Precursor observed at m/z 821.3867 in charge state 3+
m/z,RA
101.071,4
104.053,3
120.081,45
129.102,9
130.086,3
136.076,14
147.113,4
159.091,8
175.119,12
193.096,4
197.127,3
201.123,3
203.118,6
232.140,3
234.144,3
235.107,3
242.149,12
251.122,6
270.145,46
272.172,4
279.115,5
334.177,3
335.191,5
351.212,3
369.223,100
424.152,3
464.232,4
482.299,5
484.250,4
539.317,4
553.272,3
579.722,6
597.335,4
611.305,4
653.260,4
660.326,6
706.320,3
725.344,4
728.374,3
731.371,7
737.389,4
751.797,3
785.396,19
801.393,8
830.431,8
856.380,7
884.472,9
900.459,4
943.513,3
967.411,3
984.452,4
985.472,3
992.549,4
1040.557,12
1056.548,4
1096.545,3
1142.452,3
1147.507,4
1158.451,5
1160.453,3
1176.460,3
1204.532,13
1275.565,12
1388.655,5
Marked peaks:
y1	175.12
y2	272.17
y3	369.22
y4	484.25
y5	597.34
y6	728.37
y7	785.40
y8	884.47
y10	1040.56
b2	279.12
b9	1176.46
y3-H2O	351.21
b9-H2O	1158.45
a2	251.12
internal-MEY	424.15
immonium M	104.05
immonium F	120.08
immonium Y	136.08
Ranking:
- FMEYEM[+15.9949]DLTFVGVVGMLDPPR (confidence 0.85)
- FM[+15.9949]EYEMDLTFVGVVGMLDPPR (confidence 0.10)
The peaks do not settle the modification site.
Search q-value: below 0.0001 | Taxon: Mus musculus | Precursor neutral mass: 2461.138 Da | Residues the ladder does not order: F1-M2, E3-T9, F10-V11, G12-V13

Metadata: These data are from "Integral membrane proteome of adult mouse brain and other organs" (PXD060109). Organism(s): Mus musculus. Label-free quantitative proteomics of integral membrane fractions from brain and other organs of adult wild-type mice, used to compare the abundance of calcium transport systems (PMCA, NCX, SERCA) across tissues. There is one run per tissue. Proteolysis: trypsin.